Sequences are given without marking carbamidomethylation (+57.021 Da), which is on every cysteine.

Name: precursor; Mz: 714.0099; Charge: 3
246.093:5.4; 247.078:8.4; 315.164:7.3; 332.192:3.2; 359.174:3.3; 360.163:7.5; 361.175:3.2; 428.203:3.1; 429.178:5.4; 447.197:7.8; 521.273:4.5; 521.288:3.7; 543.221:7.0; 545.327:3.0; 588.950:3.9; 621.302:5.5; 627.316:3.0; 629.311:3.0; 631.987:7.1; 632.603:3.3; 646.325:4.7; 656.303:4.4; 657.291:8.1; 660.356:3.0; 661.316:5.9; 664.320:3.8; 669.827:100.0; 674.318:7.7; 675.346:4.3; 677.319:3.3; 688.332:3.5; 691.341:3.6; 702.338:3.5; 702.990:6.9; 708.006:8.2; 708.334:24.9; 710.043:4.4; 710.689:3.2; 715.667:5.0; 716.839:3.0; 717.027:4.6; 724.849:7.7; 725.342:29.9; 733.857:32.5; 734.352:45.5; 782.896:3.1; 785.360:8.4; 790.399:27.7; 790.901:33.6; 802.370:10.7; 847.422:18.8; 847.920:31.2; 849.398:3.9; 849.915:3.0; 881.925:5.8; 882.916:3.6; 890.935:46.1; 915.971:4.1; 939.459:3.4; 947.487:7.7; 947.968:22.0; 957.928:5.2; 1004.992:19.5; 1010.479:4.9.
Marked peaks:
y9^2: 521.273
y11^2: 621.302
y12^2: 669.827
y13^2: 733.857
y14^2: 790.399
y15^2: 847.422
y16^2: 890.935
y17^2: 947.487
y17^3: 631.987
y18^2: 1004.992
b2: 247.078
b3: 360.163
b4: 447.197
b6: 674.318
b7: 802.370
y12-17^2: 661.316
y13-18^2: 724.849
y13-17^2: 725.342
y16-18^2: 881.925
b4-18: 429.178
b5-18: 543.221
b6-18: 656.303
b6-17: 657.291
b7-17: 785.360
a6: 646.325
precursor-18^3: 708.006
precursor-17^3: 708.334
LSN internal: 315.164
y14^2 iso1: 790.901
y15^2 iso1: 847.920
Shortlist:
1. MN[+0.9840]LSNLQPAEGSTHNQNKR: 85%
2. none of these: 15%
Monoisotopic mass: 2139.0127 Da; Error: -2.3 ppm; Cleavages seen: 9 of 18; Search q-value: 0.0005; Observed mass: 2139.008 Da

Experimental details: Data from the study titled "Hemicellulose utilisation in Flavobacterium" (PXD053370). Sample: Flavobacterium sp. F52. Protein cleavage by trypsin. Spectra from Orbitrap Fusion.